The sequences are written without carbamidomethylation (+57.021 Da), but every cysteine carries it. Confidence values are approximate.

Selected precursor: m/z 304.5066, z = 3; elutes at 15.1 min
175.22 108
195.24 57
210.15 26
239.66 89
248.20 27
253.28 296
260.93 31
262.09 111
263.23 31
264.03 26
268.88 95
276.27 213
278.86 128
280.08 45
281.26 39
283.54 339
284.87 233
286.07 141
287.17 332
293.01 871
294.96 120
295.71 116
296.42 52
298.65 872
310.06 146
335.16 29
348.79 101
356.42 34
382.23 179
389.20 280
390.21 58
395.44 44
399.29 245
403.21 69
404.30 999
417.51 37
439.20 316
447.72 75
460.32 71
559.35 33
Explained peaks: 175.22 y1; 253.28 b5-H2O++; 262.09 b5++; 276.27 y2; 298.65 parent-H2O+++; 335.16 b3-H2O; 348.79 y6++; 389.20 y3; 390.21 y3 iso1; 399.29 y7++; 460.32 y4; 559.35 y5
Peptide: NTHVALTR, firm
Mods: none
Mass error: -0.5 ppm
Intensity explained: 34%
Measured neutral mass: 910.498 Da
Order not shown by the fragments: none

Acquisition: Origin (species): Verticillium longisporum. Sample details: strain: Vl43; material: culture supernatant (exoproteome); medium: simulated xylem medium; time: 4 days in test medium after 4 days pre-culture. The proteins underwent trypsin digestion. The mass spectrometer used was LTQ Orbitrap Velos, with CID as the fragmentation method. Fragment masses are of low resolution, good to about 0.5 m/z.